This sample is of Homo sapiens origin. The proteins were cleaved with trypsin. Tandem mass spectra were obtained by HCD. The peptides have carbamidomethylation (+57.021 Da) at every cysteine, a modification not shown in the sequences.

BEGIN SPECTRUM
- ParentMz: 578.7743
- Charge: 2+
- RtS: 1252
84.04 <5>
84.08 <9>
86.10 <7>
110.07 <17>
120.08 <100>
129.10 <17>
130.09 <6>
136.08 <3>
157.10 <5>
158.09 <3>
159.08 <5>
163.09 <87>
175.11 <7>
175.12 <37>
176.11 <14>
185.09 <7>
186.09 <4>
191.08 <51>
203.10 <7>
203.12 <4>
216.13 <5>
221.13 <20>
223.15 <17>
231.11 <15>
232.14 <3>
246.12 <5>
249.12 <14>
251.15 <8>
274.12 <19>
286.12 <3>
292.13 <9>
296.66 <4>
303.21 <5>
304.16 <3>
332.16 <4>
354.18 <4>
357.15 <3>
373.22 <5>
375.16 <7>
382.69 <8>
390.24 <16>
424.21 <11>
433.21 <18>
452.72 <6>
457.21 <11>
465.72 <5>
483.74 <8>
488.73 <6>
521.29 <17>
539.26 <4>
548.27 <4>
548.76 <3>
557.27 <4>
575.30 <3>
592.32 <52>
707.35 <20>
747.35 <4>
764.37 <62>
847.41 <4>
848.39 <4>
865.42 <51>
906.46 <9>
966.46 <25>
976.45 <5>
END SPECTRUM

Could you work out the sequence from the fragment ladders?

The precursor appears at m/z 578.7743 with charge 2+; its neutral mass is 1155.534 Da.

Beginning at water plus a proton (19.018), read the y ions from the C-terminus:
y1 175.12: +156.10 = R
y2 303.21: +128.09 = K
y3 390.24: +87.03 = S
y4 521.29: +131.05 = M
y5 592.32: +71.03 = A
y6 707.35: +115.03 = D
y7 764.37: +57.02 = G
y8 865.42: +101.05 = T
y9 966.46: +101.04 = T
The last y ion falls 190.08 short of MH+, which corresponds to F with the terminal +43.01

b-ion ladder, read starting at the N-terminus, from a single proton (1.007):
b1 191.08: +190.07 = F with the terminal +43.01
b2 292.13: +101.05 = T

Result: (+43.01)-FTTGDAMSKR, 1155.534 Da (calculated).

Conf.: 0.99
Peak identities: 175.12 y1; 303.21 y2; 390.24 y3; 521.29 y4; 592.32 y5; 296.66 y5^2+; 707.35 y6; 354.18 y6^2+; 764.37 y7; 382.69 y7^2+; 865.42 y8; 433.21 y8^2+; 966.46 y9; 483.74 y9^2+; 191.08 b1; 292.13 b2; 158.09 y1-NH3; 373.22 y3-NH3; 575.30 y5-NH3; 747.35 y7-NH3; 847.41 y8-H2O; 848.39 y8-NH3; 424.21 y8-H2O^2+; 274.12 b2-H2O; 375.16 b3-H2O; 163.09 a1; 159.08 int TG; 175.11 int TT-CO; 185.09 int TT-H2O; 203.10 int TT; 216.13 int SK; 84.08 K-NH3 immonium; 120.08 F immonium